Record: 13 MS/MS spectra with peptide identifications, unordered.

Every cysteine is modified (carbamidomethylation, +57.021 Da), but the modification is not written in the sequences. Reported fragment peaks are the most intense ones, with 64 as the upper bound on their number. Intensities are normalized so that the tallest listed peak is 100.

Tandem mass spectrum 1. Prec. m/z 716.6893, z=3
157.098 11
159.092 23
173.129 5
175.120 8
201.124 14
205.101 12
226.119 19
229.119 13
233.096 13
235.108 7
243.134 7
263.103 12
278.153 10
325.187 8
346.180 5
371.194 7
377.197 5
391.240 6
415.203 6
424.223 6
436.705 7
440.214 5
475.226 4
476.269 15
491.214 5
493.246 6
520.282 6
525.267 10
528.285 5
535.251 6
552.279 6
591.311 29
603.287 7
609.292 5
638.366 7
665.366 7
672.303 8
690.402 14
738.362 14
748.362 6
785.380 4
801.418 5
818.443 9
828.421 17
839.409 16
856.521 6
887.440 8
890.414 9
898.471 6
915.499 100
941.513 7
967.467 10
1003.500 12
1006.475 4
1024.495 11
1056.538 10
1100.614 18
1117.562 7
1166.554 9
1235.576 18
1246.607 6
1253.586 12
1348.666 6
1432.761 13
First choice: TMLEQSLVESDPQVAEIMK
How sure: near certain
Modified residues: none; Mass error: -1.4 ppm; Cleavages seen: 12 of 18
Annotated peaks:
m/z 278.153: y2+
m/z 391.240: y3+
m/z 520.282: y4+
m/z 591.311: y5+
m/z 818.443: y7+
m/z 915.499: y8+
m/z 1117.562: y10+
m/z 1246.607: y11+
m/z 233.096: b2+
m/z 346.180: b3+
m/z 475.226: b4+
m/z 603.287: b5+
m/z 801.418: y7-NH3+
m/z 898.471: y8-NH3+
m/z 828.421: y15-H2O++
m/z 672.303: b6-H2O+
m/z 785.380: b7-H2O+
m/z 205.101: a2+
m/z 325.187: int(PQV)
m/z 371.194: int(LEQ)
m/z 440.214: int(DPQV)
m/z 525.267: int(PQVAE)

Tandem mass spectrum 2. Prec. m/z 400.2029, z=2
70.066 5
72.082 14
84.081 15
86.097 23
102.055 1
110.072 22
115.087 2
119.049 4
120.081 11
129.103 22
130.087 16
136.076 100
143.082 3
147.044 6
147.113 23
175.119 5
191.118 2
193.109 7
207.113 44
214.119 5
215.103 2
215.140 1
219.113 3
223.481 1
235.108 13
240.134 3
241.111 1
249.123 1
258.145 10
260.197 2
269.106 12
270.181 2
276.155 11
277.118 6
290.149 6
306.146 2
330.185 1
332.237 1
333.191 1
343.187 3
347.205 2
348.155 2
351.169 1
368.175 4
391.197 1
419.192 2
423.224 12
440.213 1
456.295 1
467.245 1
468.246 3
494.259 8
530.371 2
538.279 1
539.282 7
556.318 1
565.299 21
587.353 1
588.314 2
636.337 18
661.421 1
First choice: YAAAFEK
How sure: near certain
Modified residues: none; Mass error: +0.1 ppm; Cleavages seen: 6 of 6
Annotated peaks:
m/z 147.113: y1+
m/z 276.155: y2+
m/z 423.224: y3+
m/z 494.259: y4+
m/z 565.299: y5+
m/z 636.337: y6+
m/z 235.108: b2+
m/z 306.146: b3+
m/z 129.103: y1-H2O+
m/z 130.087: y1-NH3+
m/z 258.145: y2-H2O+
m/z 207.113: a2+
m/z 391.197: precursor-H2O++
m/z 115.087: int(AA-CO)
m/z 143.082: int(AA)
m/z 191.118: int(AF-CO)
m/z 214.119: int(AAA)
m/z 219.113: int(AF)
m/z 249.123: int(FE-CO)
m/z 277.118: int(FE)
m/z 290.149: int(AAF)
m/z 348.155: int(AFE)
m/z 419.192: int(AAFE)
m/z 84.081: imm K-NH3
m/z 102.055: imm E
m/z 120.081: imm F
m/z 136.076: imm Y

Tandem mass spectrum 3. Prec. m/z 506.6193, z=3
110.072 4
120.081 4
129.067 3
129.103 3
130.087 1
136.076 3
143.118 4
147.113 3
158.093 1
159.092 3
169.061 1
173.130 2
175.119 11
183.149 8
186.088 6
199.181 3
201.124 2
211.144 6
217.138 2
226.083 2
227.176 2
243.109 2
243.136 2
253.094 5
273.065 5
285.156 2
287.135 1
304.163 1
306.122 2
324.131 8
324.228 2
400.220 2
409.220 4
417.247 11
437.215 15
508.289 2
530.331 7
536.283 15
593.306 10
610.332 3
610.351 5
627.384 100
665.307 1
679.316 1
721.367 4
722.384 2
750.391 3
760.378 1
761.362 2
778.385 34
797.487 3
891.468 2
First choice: HDAIVGQGIPIIER
How sure: near certain
Modified residues: none; Mass error: -0.1 ppm; Cleavages seen: 12 of 13
Annotated peaks:
m/z 175.119: y1+
m/z 304.163: y2+
m/z 417.247: y3+
m/z 530.331: y4+
m/z 627.384: y5+
m/z 797.487: y7+
m/z 253.094: b2+
m/z 324.131: b3+
m/z 437.215: b4+
m/z 536.283: b5+
m/z 593.306: b6+
m/z 721.367: b7+
m/z 778.385: b8+
m/z 891.468: b9+
m/z 158.093: y1-NH3+
m/z 287.135: y2-NH3+
m/z 400.220: y3-NH3+
m/z 610.351: y5-NH3+
m/z 306.122: b3-H2O+
m/z 760.378: b8-H2O+
m/z 761.362: b8-NH3+
m/z 409.220: a4+
m/z 508.289: a5+
m/z 750.391: a8+
m/z 183.149: int(IP-CO)
m/z 186.088: int(GQ)
m/z 199.181: int(II-CO)
m/z 211.144: int(IP)
m/z 227.176: int(II)
m/z 243.109: int(GQG)
m/z 243.136: int(IE)
m/z 285.156: int(VGQ)
m/z 324.228: int(IPI)
m/z 110.072: imm H

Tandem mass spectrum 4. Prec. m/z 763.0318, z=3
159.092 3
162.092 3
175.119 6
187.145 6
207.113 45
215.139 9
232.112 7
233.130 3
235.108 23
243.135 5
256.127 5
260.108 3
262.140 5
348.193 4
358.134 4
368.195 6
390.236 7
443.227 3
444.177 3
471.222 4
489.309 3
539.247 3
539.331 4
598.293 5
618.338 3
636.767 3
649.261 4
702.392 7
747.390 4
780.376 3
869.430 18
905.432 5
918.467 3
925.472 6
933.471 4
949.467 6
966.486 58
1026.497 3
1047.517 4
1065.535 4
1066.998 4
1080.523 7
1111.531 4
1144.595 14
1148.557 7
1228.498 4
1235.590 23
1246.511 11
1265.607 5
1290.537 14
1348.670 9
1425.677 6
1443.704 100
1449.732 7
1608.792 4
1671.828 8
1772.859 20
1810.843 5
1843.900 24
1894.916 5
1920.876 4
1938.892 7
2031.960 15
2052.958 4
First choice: GPTGMATLDPSDLNYRPYYR
How sure: very likely
Modified residues: none; Mass error: -0.2 ppm; Cleavages seen: 9 of 19
Annotated peaks:
m/z 175.119: y1+
m/z 598.293: y4+
m/z 1144.595: y8+
m/z 1443.704: y11+
m/z 1671.828: y13+
m/z 1772.859: y14+
m/z 1843.900: y15+
m/z 2031.960: y17+
m/z 1066.998: y18++
m/z 256.127: b3+
m/z 1425.677: y11-H2O+
m/z 260.108: int(GMA)

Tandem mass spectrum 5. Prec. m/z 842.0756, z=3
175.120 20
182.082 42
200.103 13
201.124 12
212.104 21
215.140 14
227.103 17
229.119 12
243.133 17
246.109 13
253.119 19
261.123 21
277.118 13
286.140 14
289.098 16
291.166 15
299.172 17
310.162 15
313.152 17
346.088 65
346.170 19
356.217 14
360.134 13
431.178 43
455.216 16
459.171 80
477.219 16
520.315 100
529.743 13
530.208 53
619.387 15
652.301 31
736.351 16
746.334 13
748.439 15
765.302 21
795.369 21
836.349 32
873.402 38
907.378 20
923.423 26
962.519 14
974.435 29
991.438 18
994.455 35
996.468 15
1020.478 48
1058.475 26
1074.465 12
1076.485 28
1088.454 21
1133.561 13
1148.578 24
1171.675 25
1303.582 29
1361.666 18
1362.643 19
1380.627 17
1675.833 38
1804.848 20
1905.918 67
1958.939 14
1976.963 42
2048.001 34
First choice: CMALAATESGGIDLLFHTNTESGK via the M+1 peak
How sure: very likely
Modified residues: only the fixed ones; Cleavages seen: 11 of 23
Annotated peaks:
m/z 291.166: y3+
m/z 736.351: y7+
m/z 873.402: y8+
m/z 1020.478: y9+
m/z 1133.561: y10+
m/z 1361.666: y12+
m/z 1675.833: y16+
m/z 1804.848: y17+
m/z 1905.918: y18+
m/z 1976.963: y19+
m/z 2048.001: y20+
m/z 1958.939: y19-H2O+
m/z 286.140: int(GID)

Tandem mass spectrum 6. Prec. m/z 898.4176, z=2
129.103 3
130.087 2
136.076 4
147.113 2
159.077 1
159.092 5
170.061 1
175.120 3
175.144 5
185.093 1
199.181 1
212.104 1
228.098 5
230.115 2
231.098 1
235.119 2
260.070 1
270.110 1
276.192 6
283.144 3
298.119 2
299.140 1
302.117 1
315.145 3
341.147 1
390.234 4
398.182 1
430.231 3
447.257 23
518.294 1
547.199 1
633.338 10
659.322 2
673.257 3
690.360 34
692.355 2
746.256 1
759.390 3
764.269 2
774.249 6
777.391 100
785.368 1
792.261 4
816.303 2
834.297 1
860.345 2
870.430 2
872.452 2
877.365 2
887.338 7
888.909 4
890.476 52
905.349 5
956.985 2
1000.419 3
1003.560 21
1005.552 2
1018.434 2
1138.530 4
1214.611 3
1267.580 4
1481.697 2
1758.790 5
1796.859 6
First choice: WQTITDMEVSEESIK
How sure: very likely
Modified residues: none; Mass error: -7.8 ppm; Cleavages seen: 4 of 14
Annotated peaks:
m/z 147.113: y1+
m/z 692.355: y6+
m/z 1267.580: y11+
m/z 1481.697: y13+
m/z 315.145: b2+
m/z 129.103: y1-H2O+
m/z 130.087: y1-NH3+
m/z 298.119: b2-NH3+
m/z 398.182: b3-H2O+
m/z 159.092: imm W

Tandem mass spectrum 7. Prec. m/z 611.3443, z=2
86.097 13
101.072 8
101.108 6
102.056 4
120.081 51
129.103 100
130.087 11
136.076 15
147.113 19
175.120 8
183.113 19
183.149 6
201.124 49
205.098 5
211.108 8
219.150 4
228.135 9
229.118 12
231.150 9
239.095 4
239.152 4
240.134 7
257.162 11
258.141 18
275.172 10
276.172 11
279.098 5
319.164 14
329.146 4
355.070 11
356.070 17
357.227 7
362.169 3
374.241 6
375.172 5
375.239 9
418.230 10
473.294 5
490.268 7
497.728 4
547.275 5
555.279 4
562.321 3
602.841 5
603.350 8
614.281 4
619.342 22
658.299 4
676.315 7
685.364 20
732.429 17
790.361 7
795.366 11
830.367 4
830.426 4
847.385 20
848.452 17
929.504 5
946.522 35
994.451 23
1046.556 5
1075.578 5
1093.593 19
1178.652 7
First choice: KFVDIGSTVQK
How sure: near certain
Modified residues: none; Mass error: -2.0 ppm; Cleavages seen: 9 of 10
Annotated peaks:
m/z 147.113: y1+
m/z 275.172: y2+
m/z 374.241: y3+
m/z 562.321: y5+
m/z 619.342: y6+
m/z 732.429: y7+
m/z 946.522: y9+
m/z 1093.593: y10+
m/z 276.172: b2+
m/z 375.239: b3+
m/z 490.268: b4+
m/z 603.350: b5+
m/z 848.452: b8+
m/z 1075.578: b10+
m/z 129.103: y1-H2O+
m/z 130.087: y1-NH3+
m/z 257.162: y2-H2O+
m/z 357.227: b3-H2O+
m/z 929.504: b9-H2O+
m/z 101.108: a1+
m/z 86.097: imm L/I
m/z 101.072: imm Q
m/z 120.081: imm F

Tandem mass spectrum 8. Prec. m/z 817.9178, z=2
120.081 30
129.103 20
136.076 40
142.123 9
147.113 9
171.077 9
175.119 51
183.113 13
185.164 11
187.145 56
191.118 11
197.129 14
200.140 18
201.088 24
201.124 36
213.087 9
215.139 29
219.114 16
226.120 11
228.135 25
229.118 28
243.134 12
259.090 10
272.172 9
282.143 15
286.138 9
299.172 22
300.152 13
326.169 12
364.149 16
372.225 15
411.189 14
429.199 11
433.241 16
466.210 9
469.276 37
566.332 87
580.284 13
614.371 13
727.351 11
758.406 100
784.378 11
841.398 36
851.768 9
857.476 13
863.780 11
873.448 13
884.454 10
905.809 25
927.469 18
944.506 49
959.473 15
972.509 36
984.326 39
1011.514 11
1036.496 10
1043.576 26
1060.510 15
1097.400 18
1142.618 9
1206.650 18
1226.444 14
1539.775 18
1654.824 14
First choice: EVAEYVSVPLDSQAK
How sure: near certain
Modified residues: none; Mass error: +0.7 ppm; Cleavages seen: 9 of 14
Annotated peaks:
m/z 147.113: y1+
m/z 433.241: y4+
m/z 758.406: y7+
m/z 857.476: y8+
m/z 944.506: y9+
m/z 1043.576: y10+
m/z 229.118: b2+
m/z 300.152: b3+
m/z 429.199: b4+
m/z 129.103: y1-H2O+
m/z 200.140: y2-H2O+
m/z 282.143: b3-H2O+
m/z 411.189: b4-H2O+
m/z 201.124: a2+
m/z 326.169: int(PLD)
m/z 364.149: int(AEY)
m/z 136.076: imm Y

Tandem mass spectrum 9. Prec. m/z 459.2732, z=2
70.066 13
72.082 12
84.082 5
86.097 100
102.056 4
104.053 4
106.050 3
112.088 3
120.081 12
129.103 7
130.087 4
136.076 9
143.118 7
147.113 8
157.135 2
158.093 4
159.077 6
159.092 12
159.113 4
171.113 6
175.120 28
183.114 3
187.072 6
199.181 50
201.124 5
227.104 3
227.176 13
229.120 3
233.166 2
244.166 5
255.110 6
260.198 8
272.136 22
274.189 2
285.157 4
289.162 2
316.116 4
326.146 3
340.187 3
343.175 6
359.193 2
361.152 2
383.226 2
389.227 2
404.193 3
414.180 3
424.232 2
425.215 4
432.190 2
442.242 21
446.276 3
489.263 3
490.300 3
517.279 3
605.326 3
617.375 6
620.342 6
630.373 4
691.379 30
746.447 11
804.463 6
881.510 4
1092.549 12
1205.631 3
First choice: LLASSWLK
How sure: near certain
Modified residues: none; Mass error: -6.9 ppm; Cleavages seen: 6 of 7
Annotated peaks:
m/z 147.113: y1+
m/z 260.198: y2+
m/z 446.276: y3+
m/z 620.342: y5+
m/z 691.379: y6+
m/z 804.463: y7+
m/z 227.176: b2+
m/z 129.103: y1-H2O+
m/z 130.087: y1-NH3+
m/z 199.181: a2+
m/z 159.077: int(AS)
m/z 359.193: int(LASS)
m/z 361.152: int(SSW)
m/z 432.190: int(ASSW)
m/z 84.082: imm K-NH3
m/z 86.097: imm L/I
m/z 159.092: imm W

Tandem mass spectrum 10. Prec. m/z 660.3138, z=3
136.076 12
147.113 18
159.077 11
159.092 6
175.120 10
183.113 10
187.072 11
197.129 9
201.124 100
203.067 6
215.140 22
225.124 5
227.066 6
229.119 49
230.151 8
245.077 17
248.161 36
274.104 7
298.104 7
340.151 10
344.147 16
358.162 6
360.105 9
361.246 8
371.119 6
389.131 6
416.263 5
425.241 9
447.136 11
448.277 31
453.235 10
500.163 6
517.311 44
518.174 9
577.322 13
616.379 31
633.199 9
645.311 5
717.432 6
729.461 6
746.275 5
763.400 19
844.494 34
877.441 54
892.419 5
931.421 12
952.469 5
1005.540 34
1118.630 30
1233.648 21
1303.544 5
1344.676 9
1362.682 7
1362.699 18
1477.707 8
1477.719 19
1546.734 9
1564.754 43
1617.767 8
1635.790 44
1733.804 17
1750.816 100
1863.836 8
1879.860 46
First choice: VEDASDEDLKNWESLTK
How sure: near certain
Modified residues: none; Mass error: +1.4 ppm; Cleavages seen: 16 of 16
Annotated peaks:
m/z 147.113: y1+
m/z 248.161: y2+
m/z 361.246: y3+
m/z 448.277: y4+
m/z 577.322: y5+
m/z 763.400: y6+
m/z 877.441: y7+
m/z 1005.540: y8+
m/z 1118.630: y9+
m/z 1233.648: y10+
m/z 1362.682: y11+
m/z 1477.719: y12+
m/z 1564.754: y13+
m/z 1635.790: y14+
m/z 1750.816: y15+
m/z 1879.860: y16+
m/z 229.119: b2+
m/z 344.147: b3+
m/z 230.151: y2-H2O+
m/z 1344.676: y11-H2O+
m/z 1546.734: y13-H2O+
m/z 1617.767: y14-H2O+
m/z 1733.804: y15-NH3+
m/z 931.421: y16-H2O++
m/z 201.124: a2+
m/z 159.077: int(AS)
m/z 187.072: int(DA)
m/z 197.129: int(LT-H2O)
m/z 203.067: int(SD)
m/z 215.140: int(LT)
m/z 227.066: int(ED-H2O)
m/z 245.077: int(ED)
m/z 274.104: int(DAS)
m/z 340.151: int(EDL-H2O)
m/z 358.162: int(EDL)
m/z 360.105: int(DED)
m/z 389.131: int(DASD)
m/z 447.136: int(SDED)
m/z 159.092: imm W

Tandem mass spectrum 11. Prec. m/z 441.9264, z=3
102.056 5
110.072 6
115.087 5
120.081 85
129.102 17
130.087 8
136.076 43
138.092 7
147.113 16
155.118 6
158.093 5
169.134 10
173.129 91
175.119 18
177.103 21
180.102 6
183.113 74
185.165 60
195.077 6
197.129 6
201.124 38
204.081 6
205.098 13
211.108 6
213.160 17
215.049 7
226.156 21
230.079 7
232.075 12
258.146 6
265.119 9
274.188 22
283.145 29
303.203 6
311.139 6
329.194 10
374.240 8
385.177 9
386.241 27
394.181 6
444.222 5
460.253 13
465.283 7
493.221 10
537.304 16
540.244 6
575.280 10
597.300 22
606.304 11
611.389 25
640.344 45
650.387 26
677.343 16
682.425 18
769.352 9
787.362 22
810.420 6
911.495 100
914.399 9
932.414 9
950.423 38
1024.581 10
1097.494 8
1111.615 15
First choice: VLSIGGDAPKPAAK
How sure: near certain
Modified residues: none; Mass error: +1.2 ppm; Cleavages seen: 7 of 13
Annotated peaks:
m/z 147.113: y1+
m/z 386.241: y4+
m/z 611.389: y6+
m/z 682.425: y7+
m/z 911.495: y10+
m/z 1024.581: y11+
m/z 1111.615: y12+
m/z 213.160: b2+
m/z 129.102: y1-H2O+
m/z 130.087: y1-NH3+
m/z 201.124: y2-NH3+
m/z 185.165: a2+
m/z 230.079: int(GGD)
m/z 258.146: int(SIG)
m/z 465.283: int(PKPAA)

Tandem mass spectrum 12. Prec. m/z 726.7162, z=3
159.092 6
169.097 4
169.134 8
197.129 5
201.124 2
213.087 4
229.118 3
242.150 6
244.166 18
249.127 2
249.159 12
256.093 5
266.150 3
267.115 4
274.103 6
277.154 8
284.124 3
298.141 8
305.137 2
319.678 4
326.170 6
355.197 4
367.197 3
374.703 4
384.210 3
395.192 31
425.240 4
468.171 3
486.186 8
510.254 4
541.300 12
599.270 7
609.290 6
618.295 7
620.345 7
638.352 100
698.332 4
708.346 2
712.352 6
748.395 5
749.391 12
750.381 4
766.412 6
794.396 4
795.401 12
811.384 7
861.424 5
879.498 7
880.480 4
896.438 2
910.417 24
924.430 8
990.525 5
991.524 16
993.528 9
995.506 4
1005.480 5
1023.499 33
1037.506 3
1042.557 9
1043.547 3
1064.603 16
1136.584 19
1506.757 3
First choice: VPDLPADSDLIYLQPPAEPK
How sure: near certain
Modified residues: none; Mass error: +0.5 ppm; Cleavages seen: 11 of 19
Annotated peaks:
m/z 244.166: y2+
m/z 541.300: y5+
m/z 638.352: y6+
m/z 319.678: y6++
m/z 766.412: y7+
m/z 879.498: y8+
m/z 1042.557: y9+
m/z 991.524: y18++
m/z 197.129: b2+
m/z 425.240: b4+
m/z 795.401: b8+
m/z 910.417: b9+
m/z 1023.499: b10+
m/z 1136.584: b11+
m/z 355.197: y3-H2O+
m/z 620.345: y6-H2O+
m/z 748.395: y7-H2O+
m/z 749.391: y7-NH3+
m/z 374.703: y7-H2O++
m/z 1005.480: b10-H2O+
m/z 169.134: a2+
m/z 995.506: a10+
m/z 169.097: int(PA)
m/z 201.124: int(DL-CO)
m/z 213.087: int(PD)
m/z 229.118: int(DL)
m/z 242.150: int(LQ)
m/z 249.159: int(IY-CO)
m/z 256.093: int(ADS-H2O)
m/z 266.150: int(PPA)
m/z 274.103: int(ADS)
m/z 277.154: int(IY)
m/z 284.124: int(PAD)
m/z 298.141: int(PAE)
m/z 326.170: int(PDL)
m/z 395.192: int(PPAE)
m/z 486.186: int(PADSD)
m/z 599.270: int(PADSDL)
m/z 609.290: int(PDLPAD)

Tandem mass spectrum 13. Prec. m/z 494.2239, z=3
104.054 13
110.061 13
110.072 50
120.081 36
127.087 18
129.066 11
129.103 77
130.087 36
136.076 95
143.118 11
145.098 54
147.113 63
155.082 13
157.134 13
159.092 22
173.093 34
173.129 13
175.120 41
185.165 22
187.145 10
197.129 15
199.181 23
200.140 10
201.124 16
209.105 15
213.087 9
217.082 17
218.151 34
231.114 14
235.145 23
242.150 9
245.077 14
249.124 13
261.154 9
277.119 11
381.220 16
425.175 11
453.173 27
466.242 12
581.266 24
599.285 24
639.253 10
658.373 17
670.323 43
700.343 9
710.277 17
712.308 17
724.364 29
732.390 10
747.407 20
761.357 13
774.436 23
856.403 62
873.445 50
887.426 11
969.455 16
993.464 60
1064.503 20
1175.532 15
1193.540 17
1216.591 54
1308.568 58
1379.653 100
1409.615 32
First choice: ATDEAHWASMYAK
How sure: near certain
Modified residues: none; Mass error: +3.1 ppm; Cleavages seen: 10 of 12
Annotated peaks:
m/z 147.113: y1+
m/z 218.151: y2+
m/z 599.285: y5+
m/z 670.323: y6+
m/z 856.403: y7+
m/z 993.464: y8+
m/z 1064.503: y9+
m/z 1193.540: y10+
m/z 1308.568: y11+
m/z 1409.615: y12+
m/z 173.093: b2+
m/z 129.103: y1-H2O+
m/z 130.087: y1-NH3+
m/z 200.140: y2-H2O+
m/z 201.124: y2-NH3+
m/z 1175.532: y10-H2O+
m/z 155.082: b2-H2O+
m/z 145.098: a2+
m/z 209.105: int(AH)
m/z 217.082: int(TD)
m/z 245.077: int(DE)
m/z 453.173: int(DEAH)
m/z 104.054: imm M
m/z 110.072: imm H
m/z 136.076: imm Y
m/z 159.092: imm W

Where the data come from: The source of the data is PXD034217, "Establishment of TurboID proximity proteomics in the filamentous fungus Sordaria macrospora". Sample origin: Sordaria macrospora. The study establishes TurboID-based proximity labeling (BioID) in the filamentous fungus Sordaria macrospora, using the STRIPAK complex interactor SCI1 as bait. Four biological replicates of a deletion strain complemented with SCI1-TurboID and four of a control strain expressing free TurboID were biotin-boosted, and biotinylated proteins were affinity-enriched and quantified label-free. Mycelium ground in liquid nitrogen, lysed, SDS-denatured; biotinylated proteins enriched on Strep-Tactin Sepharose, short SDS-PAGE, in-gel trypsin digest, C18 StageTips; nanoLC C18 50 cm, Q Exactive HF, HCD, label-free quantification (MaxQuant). Digestion: trypsin. The data come from Q Exactive HF. The software merged each recognised isotope cluster into one peak at charge 1.